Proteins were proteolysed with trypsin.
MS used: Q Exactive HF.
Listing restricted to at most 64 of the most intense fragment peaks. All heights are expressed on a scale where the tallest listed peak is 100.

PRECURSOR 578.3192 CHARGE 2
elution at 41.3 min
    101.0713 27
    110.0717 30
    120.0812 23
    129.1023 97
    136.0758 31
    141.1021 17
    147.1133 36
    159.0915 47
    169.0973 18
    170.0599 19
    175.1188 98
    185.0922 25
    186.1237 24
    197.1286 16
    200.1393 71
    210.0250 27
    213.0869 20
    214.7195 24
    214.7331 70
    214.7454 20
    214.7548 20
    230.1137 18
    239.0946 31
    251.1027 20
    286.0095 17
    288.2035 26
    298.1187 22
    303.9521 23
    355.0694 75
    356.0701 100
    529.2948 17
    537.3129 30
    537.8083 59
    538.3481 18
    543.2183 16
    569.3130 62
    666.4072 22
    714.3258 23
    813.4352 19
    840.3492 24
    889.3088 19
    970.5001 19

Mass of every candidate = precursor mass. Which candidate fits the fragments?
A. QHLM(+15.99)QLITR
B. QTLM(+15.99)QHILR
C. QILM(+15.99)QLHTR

Choose B, QTLM(+15.99)QHILR. b and y ions with a match: 1 for A, 6 for B and 1 for C.

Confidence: 0.99
Labelled peaks:
y1: 175.12
y2: 288.20
y4: 538.35
y5: 666.41
y6: 813.44
b2: 230.11
b2-NH3: 213.09
a1: 101.07
p-H2O²⁺: 569.31
imm H: 110.07